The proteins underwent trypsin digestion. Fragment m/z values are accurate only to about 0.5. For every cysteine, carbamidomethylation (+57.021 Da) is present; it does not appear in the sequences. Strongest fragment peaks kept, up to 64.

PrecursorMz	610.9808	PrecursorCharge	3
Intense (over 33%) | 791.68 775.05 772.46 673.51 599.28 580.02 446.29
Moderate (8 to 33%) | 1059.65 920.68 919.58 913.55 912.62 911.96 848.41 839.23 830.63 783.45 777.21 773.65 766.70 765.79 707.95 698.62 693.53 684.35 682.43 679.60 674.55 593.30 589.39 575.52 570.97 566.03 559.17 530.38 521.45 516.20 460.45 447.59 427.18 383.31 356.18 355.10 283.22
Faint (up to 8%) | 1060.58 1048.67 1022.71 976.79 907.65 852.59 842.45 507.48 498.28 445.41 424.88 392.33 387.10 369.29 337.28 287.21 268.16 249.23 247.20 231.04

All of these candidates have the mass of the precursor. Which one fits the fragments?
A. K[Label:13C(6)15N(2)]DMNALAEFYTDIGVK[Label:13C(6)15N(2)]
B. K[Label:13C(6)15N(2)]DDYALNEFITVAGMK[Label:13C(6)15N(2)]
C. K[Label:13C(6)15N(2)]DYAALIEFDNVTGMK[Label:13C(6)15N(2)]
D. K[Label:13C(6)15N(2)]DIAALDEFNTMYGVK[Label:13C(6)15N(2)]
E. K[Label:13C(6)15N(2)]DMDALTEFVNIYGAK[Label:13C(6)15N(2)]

It is E, K[Label:13C(6)15N(2)]DMDALTEFVNIYGAK[Label:13C(6)15N(2)]. Tally of matched b and y ions: 5 for A, 5 for B, 14 for C, 5 for D and 25 for E.

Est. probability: 99%
Annotated peaks: 283.22 -> y(3)+; 446.29 -> y(4)+; 673.51 -> y(6)+; 337.28 -> y(6)++; 772.46 -> y(7)+; 919.58 -> y(8)+; 460.45 -> y(8)++; 1048.67 -> y(9)+; 575.52 -> y(10)++; 848.41 -> y(15)++; 383.31 -> b(3)+; 498.28 -> b(4)+; 682.43 -> b(6)+; 783.45 -> b(7)+; 392.33 -> b(7)++; 912.62 -> b(8)+; 1059.65 -> b(9)+; 530.38 -> b(9)++; 580.02 -> b(10)++; 693.53 -> b(12)++; 775.05 -> b(13)++; 839.23 -> b(15)++; 521.45 -> b(9)-H2O++; 570.97 -> b(10)-H2O++; 684.35 -> b(12)-H2O++; 674.55 -> y(6)+ 13C; 773.65 -> y(7)+ 13C; 913.55 -> b(8)+ 13C; 920.68 -> y(8)+ 13C; 1060.58 -> b(9)+ 13C